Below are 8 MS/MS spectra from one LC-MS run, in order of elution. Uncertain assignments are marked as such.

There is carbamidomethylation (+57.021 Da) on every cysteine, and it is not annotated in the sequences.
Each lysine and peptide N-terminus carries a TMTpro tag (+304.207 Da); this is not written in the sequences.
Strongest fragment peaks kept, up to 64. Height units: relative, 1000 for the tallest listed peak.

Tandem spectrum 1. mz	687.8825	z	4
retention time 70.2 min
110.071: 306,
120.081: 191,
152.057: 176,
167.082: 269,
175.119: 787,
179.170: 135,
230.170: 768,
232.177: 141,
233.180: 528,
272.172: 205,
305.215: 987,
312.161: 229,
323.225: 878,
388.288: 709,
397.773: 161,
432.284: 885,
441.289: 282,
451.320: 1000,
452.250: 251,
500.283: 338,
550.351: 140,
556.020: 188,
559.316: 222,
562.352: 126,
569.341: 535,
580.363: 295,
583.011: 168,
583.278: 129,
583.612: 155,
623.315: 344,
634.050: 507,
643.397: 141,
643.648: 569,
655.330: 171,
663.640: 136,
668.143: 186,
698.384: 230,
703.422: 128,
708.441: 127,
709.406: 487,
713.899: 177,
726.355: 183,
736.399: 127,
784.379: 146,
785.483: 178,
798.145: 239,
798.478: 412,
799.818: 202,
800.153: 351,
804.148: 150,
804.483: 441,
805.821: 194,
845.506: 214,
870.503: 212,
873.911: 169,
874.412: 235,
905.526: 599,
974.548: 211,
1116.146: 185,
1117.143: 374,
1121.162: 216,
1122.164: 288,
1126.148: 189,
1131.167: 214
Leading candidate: GKS(ph)PVSKS(ph)PVEEK
Confidence: fairly confident
Also possible: GKS(ph)PVS(ph)KSPVEEK, doubtful
Positional isomers that this scan does not fully resolve.
Modifications: phosphorylation on S3 and phosphorylation on S8
Formula: C91[13C]28H204N20[15N]8O39P2
Monoisotopic mass: 2747.5018 Da
Backbone bonds with an ion: 5 of 12
Fragment ions for the first candidate: 451.32 [y1]; 580.36 [y2]; 709.41 [y3]; 905.53 [y5]; 397.77 [b2^2]; 562.35 [y2-18]; 974.55 [y6-98]; 845.51 [y10-98^2]; 432.28 [b3-98^2]; 305.22 [cleaved tag]

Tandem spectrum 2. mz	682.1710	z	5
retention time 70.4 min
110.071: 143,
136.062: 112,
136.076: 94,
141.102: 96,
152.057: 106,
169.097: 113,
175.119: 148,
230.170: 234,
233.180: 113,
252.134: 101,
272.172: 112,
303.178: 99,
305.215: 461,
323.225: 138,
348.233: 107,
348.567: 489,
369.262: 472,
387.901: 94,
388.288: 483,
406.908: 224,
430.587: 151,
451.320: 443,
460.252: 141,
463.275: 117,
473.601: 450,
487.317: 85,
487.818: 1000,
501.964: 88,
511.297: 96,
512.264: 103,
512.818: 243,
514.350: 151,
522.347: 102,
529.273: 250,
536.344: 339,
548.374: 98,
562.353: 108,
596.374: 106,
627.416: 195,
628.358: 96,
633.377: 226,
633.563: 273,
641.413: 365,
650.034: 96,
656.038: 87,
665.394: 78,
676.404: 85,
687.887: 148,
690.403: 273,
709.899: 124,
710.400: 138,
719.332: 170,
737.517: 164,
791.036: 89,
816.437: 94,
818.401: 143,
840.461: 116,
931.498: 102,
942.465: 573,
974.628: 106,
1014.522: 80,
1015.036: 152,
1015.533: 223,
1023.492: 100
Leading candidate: AKTDHGAEIVY(ph)KSPVVSGDTSPR
Confidence: fairly confident
Also possible: AKTDHGAEIVYKS(ph)PVVSGDTSPR, doubtful
Positional isomers that this scan does not fully resolve.
Modifications: phosphorylation on Y11
Formula: C128[13C]21H244N33[15N]6O48P
Monoisotopic mass: 3405.8115 Da
Backbone bonds with an ion: 12 of 22
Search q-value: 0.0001
Fragment ions for the first candidate: 175.12 [y1]; 272.17 [y2]; 460.25 [y4]; 719.33 [y7]; 818.40 [y8]; 1014.52 [y10]; 512.82 [b4^2]; 387.90 [b5^3]; 406.91 [b6^3]; 430.59 [b7^3]; 709.90 [b8^2]; 473.60 [b8^3]; 511.30 [b9^3]; 110.07 [immonium H]; 136.08 [immonium Y]; 305.22 [cleaved tag]; 710.40 [b8^2 isotope]

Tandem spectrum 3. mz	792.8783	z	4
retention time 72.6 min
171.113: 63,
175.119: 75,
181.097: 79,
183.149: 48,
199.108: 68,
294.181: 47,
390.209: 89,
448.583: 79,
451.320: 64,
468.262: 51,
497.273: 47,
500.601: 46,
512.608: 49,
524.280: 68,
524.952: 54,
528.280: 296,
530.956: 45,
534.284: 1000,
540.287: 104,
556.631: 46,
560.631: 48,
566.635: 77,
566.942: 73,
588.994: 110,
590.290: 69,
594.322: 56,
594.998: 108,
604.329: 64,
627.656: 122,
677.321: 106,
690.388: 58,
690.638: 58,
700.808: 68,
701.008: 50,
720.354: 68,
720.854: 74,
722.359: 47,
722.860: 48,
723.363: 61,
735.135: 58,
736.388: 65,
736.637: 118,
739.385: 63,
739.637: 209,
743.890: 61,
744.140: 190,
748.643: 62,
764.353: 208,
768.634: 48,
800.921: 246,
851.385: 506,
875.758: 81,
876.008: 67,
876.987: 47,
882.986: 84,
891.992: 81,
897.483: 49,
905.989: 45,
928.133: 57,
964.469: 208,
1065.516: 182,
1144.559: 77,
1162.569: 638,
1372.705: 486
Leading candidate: LREQGTES(ph)RSST(ph)PLPTISSSAENTR
Confidence: doubtful
Also possible: LREQGT(ph)ESRSST(ph)PLPTISSSAENTR, doubtful; LREQGTES(ph)RSS(ph)TPLPTISSSAENTR, doubtful; LREQGTESRS(ph)ST(ph)PLPTISSSAENTR, doubtful
Positional isomers that this scan does not fully resolve.
Fragment ions for the first candidate: 175.12 [y1]; 390.21 [y3]; 590.29 [y5]; 677.32 [y6]; 764.35 [y7]; 851.39 [y8]; 964.47 [y9]; 1065.52 [y10]; 1162.57 [y11]; 1372.71 [y13]; 1144.56 [y11-18]; 594.32 [b8-98^2]

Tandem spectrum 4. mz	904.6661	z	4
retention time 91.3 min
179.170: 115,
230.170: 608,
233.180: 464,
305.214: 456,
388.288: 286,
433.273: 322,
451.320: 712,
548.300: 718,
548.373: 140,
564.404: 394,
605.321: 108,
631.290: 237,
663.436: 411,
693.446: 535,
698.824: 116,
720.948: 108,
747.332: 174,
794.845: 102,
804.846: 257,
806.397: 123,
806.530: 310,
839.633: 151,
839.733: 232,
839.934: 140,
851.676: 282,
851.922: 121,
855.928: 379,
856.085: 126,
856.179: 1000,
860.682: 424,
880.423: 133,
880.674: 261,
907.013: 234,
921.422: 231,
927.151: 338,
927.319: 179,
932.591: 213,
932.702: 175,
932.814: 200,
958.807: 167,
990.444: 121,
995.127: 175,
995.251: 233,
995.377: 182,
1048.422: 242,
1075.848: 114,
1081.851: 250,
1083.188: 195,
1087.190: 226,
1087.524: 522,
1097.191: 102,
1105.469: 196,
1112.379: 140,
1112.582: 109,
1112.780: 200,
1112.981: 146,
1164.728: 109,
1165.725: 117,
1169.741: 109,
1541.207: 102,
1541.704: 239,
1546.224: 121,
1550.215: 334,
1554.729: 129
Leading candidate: QNGSNDSDRY(ph)S(ph)DNEEDSKIELK
Confidence: doubtful
Also possible: QNGS(ph)NDS(ph)DRYSDNEEDSKIELK, doubtful; QNGS(ph)NDSDRY(ph)SDNEEDSKIELK, doubtful; QNGS(ph)NDSDRYS(ph)DNEEDSKIELK, doubtful
Positional isomers that this scan does not fully resolve.
Fragment ions for the first candidate: 451.32 [y1]; 564.40 [y2]; 693.45 [y3]; 806.53 [y4]; 663.44 [y6^2]; 720.95 [y7^2]; 907.01 [y10^2]; 433.27 [b1]; 990.44 [b7-17]; 1105.47 [b8-17]; 631.29 [b9-17^2]; 305.21 [cleaved tag]

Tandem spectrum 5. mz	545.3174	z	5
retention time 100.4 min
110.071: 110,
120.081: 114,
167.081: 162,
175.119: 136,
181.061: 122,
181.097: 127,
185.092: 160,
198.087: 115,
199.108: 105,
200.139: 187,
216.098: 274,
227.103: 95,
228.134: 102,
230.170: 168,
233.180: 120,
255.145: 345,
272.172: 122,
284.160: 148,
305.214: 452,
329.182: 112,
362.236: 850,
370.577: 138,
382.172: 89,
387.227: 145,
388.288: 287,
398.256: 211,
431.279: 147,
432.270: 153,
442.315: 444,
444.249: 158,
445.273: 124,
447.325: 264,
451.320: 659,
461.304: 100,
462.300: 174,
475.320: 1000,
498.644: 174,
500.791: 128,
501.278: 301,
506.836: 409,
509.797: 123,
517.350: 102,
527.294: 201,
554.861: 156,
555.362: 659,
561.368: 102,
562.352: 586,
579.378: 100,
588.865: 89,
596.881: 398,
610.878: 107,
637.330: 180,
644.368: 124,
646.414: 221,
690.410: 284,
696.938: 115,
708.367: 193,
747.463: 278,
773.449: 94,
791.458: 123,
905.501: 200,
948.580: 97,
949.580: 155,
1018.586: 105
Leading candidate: GISQTNLITTVT(ph)PEKK
Confidence: confident
Modifications: phosphorylation on T12
Formula: C99[13C]21H208N23[15N]6O38P
Monoisotopic mass: 2721.5499 Da
Backbone bonds with an ion: 11 of 15
Fragment ions: 451.32 [y1]; 442.32 [y2^2]; 506.84 [y3^2]; 555.36 [y4^2]; 370.58 [y4^3]; 362.24 [b1]; 475.32 [b2]; 562.35 [b3]; 690.41 [b4]; 791.46 [b5]; 905.50 [b6]; 1018.59 [b7]; 596.88 [y5-98^2]; 646.41 [y6-98^2]; 696.94 [y7-98^2]; 747.46 [y8-98^2]; 773.45 [b5-18]; 447.33 [a2]; 198.09 [int(SQ-18)]; 199.11 [int(PE-28)]; 200.14 [int(NL-28)]; 216.10 [int(SQ)]; 227.10 [int(PE)]; 228.13 [int(NL)]; 329.18 [int(ISQ)]; 305.21 [cleaved tag]

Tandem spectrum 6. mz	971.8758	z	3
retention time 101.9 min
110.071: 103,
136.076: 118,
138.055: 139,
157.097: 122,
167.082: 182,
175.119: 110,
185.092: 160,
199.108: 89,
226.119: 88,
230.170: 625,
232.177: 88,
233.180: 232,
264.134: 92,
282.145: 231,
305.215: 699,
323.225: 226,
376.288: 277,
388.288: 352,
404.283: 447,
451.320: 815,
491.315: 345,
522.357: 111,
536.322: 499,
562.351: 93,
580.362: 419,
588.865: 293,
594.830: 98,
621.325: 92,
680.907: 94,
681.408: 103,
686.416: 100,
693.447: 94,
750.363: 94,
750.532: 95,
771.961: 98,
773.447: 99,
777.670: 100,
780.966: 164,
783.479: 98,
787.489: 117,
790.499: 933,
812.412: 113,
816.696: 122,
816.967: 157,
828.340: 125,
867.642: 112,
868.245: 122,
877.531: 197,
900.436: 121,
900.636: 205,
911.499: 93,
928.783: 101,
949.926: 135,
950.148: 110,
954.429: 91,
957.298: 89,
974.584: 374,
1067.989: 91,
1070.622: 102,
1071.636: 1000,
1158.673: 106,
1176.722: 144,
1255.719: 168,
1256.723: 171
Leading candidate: VSPSKS(ph)PSLSPSPPSPLEK
Confidence: leaning
Also possible: VSPS(ph)KSPSLSPSPPSPLEK, doubtful
Positional isomers that this scan does not fully resolve.
Fragment ions for the first candidate: 451.32 [y1]; 580.36 [y2]; 693.45 [y3]; 790.50 [y4]; 877.53 [y5]; 974.58 [y6]; 1071.64 [y7]; 536.32 [y7^2]; 1158.67 [y8]; 1255.72 [y9]; 404.28 [b1]; 491.32 [b2]; 562.35 [y2-18]; 1176.72 [b6-98]; 588.87 [b6-98^2]; 680.91 [b8-98^2]; 780.97 [b10-98^2]; 376.29 [a1]; 157.10 [int(SP-28)]; 167.08 [int(SP-18)]; 185.09 [int(SP)]; 264.13 [int(PSP-18)]; 282.15 [int(PSP)]; 621.33 [int(PPSPLE)]; 305.22 [cleaved tag]; 681.41 [b8-98^2 isotope]; 1256.72 [y9 isotope]

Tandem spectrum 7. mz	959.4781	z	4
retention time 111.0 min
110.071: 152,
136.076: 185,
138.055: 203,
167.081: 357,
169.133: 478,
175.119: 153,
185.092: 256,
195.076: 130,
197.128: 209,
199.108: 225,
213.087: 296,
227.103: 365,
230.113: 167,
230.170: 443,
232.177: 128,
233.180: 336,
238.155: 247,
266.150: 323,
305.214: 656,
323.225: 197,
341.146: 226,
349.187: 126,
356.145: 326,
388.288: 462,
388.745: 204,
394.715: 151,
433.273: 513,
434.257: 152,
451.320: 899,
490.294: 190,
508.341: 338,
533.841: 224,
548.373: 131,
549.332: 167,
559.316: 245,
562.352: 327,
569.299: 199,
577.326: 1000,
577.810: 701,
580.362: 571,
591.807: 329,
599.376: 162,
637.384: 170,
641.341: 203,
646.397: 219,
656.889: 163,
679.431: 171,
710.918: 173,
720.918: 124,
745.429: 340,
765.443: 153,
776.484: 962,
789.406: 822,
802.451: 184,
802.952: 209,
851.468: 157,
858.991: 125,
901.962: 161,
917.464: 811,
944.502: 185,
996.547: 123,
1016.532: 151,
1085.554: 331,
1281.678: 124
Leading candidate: QGSPDQVS(ph)PVSEM(ox)TSTSLYQDKQEGK
Confidence: confident
Modifications: phosphorylation on S8 and oxidation on M13
Formula: C141[13C]21H264N35[15N]6O60PS
Monoisotopic mass: 3833.8852 Da
Backbone bonds with an ion: 16 of 25
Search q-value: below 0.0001
Fragment ions: 451.32 [y1]; 508.34 [y2]; 637.38 [y3]; 765.44 [y4]; 599.38 [y5^2]; 656.89 [y6^2]; 720.92 [y7^2]; 802.45 [y8^2]; 858.99 [y9^2]; 996.55 [y12^2]; 433.27 [b1]; 490.29 [b2]; 577.33 [b3]; 789.41 [b5]; 917.46 [b6]; 1016.53 [b7]; 559.32 [b3-18]; 1085.55 [b8-98]; 1281.68 [b10-98]; 549.33 [a3]; 341.15 [int(PDQ)]; 136.08 [immonium Y]; 305.21 [cleaved tag]; 802.95 [y8^2 isotope]

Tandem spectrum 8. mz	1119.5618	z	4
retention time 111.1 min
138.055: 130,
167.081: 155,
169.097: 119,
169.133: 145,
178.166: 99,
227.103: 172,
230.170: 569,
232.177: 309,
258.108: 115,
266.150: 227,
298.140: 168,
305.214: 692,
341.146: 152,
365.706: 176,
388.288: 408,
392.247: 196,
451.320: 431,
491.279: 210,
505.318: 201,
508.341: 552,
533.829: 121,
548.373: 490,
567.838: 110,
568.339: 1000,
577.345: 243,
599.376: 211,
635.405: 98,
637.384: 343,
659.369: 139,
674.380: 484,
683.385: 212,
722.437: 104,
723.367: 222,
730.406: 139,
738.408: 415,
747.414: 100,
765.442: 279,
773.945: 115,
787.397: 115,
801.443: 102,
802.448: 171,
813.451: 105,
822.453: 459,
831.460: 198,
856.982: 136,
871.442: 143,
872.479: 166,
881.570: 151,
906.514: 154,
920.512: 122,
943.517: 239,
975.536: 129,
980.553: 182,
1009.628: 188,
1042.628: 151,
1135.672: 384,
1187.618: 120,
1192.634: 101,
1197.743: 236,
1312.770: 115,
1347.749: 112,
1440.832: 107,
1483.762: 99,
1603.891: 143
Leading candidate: SGKQGS(ph)PDQVS(ph)PVSEMTSTSLYQDKQEGK
Confidence: tentative
Also possible: SGKQGS(ph)PDQVSPVS(ph)EMTSTSLYQDKQEGK, doubtful; SGKQGS(ph)PDQVSPVSEMTS(ph)TSLYQDKQEGK, doubtful; SGKQGS(ph)PDQVSPVSEMTSTS(ph)LYQDKQEGK, doubtful
Positional isomers that this scan does not fully resolve.
Fragment ions for the first candidate: 451.32 [y1]; 508.34 [y2]; 637.38 [y3]; 765.44 [y4]; 1197.74 [y5]; 599.38 [y5^2]; 1312.77 [y6]; 1440.83 [y7]; 1603.89 [y8]; 802.45 [y8^2]; 392.25 [b1]; 881.57 [b3]; 1009.63 [b4]; 505.32 [b4^2]; 533.83 [b5^2]; 723.37 [b8^2]; 787.40 [b9^2]; 1135.67 [b6-98]; 568.34 [b6-98^2]; 1347.75 [b8-98]; 674.38 [b8-98^2]; 738.41 [b9-98^2]; 871.44 [b11-98^2]; 258.11 [int(QE)]; 341.15 [int(PDQ)]; 305.21 [cleaved tag]

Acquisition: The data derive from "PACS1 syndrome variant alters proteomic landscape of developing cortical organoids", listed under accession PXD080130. The sample was prepared from Homo sapiens. Recorded for this sample: material: cortical organoids. Protease used: trypsin. Mass spectrometer: Orbitrap Fusion Lumos. Fragmentation method: HCD.